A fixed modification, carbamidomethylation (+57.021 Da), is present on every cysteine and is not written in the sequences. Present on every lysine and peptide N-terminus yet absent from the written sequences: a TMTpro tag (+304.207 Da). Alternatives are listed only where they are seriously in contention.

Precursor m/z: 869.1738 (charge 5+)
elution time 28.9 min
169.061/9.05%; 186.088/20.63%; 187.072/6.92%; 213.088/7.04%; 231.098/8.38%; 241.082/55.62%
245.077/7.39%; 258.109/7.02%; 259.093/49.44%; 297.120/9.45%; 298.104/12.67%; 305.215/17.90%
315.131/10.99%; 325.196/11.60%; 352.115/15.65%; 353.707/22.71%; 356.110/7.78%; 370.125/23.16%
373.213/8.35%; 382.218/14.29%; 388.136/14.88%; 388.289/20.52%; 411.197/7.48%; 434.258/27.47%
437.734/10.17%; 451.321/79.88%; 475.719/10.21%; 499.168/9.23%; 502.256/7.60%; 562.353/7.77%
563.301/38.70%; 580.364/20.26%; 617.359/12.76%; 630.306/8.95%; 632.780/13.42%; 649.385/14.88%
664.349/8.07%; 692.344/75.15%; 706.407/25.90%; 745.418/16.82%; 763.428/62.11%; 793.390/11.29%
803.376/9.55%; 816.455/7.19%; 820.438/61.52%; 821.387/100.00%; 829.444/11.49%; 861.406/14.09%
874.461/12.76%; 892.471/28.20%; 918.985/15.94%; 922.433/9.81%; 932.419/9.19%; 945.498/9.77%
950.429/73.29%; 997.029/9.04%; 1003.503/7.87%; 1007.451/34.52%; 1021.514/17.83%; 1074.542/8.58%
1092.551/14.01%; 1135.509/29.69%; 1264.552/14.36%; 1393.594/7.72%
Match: EEEEEGQEEEEEEDEGVKS[+79.9663]DQAEEGGS[+79.9663]EK (99%)
Mass error: +2.9 ppm; Explained intensity: 77%; Cleavages seen: 12 of 28; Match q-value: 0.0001; Taxon: Mus musculus
Assignments:
821.387	b4
451.321	y1
692.344	b3
950.429	b5
763.428	y5-98
241.082	int. EE-18
259.093	int. EE
563.301	b2
1007.451	b6
1135.509	b7
892.471	y6-98
434.258	b1
706.407	y4-98
370.125	int. EEE-18
353.707	y4-98^2
186.088	int. GQ
580.364	y2
305.215	intact tag
1021.514	y7-98
388.136	int. EEE
649.385	y3-98
1264.552	b8
382.218	y5-98^2
861.406	y5
1092.551	y8-98
325.196	y3-98^2
793.390	a4
315.131	int. EGQ
922.433	a5
803.376	b4-18
297.120	int. EGQ-18
932.419	b5-18
169.061	int. EG-18
231.098	int. EE-28
664.349	a3
562.353	y2-18
1393.594	b9
245.077	int. ED
258.109	int. QE
187.072	int. EG

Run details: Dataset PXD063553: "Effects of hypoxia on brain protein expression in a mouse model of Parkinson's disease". Origin (species): Mus musculus. The study tests whether chronic continuous hypoxia (11% oxygen) prevents neurodegeneration in a mouse Parkinson's disease model made by intrastriatal injection of alpha-synuclein preformed fibrils, with alpha-synuclein monomer as the control. Substantia nigra proteomes and phosphoproteomes from four groups (monomer or fibril injection, each under normoxia or hypoxia) were quantified by TMTpro multiplexing. Sample conditions: strain: C57BL/6J; material: substantia nigra; extract: phosphopeptide enrichment (Fe-NTA); method: TMTpro multiplex, Orbitrap LC-MS/MS; mixed conditions: alpha-synuclein monomer or preformed fibril injection, normoxia (21% oxygen) or hypoxia (11% oxygen). Digestion enzyme: trypsin. The peptide ions were fragmented by HCD.